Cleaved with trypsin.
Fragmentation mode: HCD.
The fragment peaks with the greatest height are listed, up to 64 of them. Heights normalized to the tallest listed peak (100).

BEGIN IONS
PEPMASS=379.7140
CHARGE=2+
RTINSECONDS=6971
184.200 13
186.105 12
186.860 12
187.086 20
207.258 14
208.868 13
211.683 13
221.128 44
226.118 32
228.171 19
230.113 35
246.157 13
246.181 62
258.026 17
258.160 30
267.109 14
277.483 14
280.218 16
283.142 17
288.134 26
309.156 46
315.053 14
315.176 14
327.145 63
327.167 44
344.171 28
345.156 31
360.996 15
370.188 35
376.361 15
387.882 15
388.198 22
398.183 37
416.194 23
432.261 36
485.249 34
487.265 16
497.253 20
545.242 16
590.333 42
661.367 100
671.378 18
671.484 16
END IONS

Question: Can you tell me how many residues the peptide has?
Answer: It contains 7 residues.

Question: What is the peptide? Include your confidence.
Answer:
  PAGTWVK - 0.95

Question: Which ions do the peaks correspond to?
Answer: 226.12 = b3 | 228.17 = y2-H2O | 230.11 = AGT internal | 246.18 = y2 | 309.16 = b4-H2O | 327.15 = GTW-H2O internal | 327.17 = b4 | 345.16 = GTW internal | 416.19 = AGTW internal | 432.26 = y3 | 590.33 = y5 | 661.37 = y6